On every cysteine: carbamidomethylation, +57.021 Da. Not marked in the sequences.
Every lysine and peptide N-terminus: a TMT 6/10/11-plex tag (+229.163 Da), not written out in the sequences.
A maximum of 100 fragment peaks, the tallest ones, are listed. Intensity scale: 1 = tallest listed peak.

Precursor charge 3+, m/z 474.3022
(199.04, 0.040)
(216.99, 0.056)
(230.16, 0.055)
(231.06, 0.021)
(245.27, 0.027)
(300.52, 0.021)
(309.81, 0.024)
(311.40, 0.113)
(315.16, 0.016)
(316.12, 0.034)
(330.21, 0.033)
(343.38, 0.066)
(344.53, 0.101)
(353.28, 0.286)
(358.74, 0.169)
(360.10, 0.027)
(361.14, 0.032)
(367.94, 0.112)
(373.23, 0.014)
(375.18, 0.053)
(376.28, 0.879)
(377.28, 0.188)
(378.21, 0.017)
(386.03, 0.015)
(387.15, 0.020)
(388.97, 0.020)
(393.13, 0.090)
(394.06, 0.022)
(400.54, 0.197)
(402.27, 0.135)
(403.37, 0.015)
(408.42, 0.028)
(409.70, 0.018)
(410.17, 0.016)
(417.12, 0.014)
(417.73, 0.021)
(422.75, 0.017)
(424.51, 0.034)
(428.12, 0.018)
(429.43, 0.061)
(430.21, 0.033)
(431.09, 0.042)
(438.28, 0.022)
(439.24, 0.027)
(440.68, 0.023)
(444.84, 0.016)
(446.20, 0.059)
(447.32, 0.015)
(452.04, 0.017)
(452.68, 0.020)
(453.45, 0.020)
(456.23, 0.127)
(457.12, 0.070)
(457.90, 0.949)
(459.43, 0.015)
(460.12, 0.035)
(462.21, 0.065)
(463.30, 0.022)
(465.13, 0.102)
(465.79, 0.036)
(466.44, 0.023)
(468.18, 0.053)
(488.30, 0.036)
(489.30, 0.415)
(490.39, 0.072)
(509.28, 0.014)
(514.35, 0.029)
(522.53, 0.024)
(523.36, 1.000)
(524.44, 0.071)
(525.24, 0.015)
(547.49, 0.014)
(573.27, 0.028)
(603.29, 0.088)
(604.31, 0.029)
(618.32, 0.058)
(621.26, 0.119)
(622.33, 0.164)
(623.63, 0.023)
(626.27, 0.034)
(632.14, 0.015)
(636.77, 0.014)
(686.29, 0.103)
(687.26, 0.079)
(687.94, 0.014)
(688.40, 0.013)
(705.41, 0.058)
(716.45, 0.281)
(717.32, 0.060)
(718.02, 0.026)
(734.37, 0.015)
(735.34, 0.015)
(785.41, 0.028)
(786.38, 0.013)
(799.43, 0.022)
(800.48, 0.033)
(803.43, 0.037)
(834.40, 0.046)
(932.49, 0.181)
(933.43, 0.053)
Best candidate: YPLISELK (confidence 99%)
Chemical formula: C62[13C]8H115N11[15N]2O17
Bond coverage: 6 of 7
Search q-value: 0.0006
Protein: Bifunctional aldehyde-alcohol dehydrogenase AdhE (adhE, P0A9Q8)
Residues the ladder does not order: P2-L3
Fragment annotation: 523.36 [b7++] | 457.90 [b6-H2O++] | 376.28 [y1] | 489.30 [y2] | 353.28 [y4++] | 716.45 [b4] | 377.28 [y1 M+1] | 932.49 [b6] | 358.74 [b4++] | 402.27 [b5++] | 393.13 [b1] | 603.29 [b3] | 462.21 [a2] | 717.32 [b4 M+1] | 618.32 [y3] | 705.41 [y4] | 933.43 [b6 M+1] | 803.43 [b5] | 604.31 [b3 M+1] | 785.41 [b5-H2O] | 394.06 [b1 M+1] | 786.38 [b5-H2O M+1]

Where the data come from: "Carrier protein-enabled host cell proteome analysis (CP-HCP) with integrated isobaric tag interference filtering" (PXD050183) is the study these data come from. This one is from Escherichia coli. Digestion: trypsin. Mass spectrometer Orbitrap Fusion, fragmentation CID. Expect fragment mass errors of up to 0.5 m/z.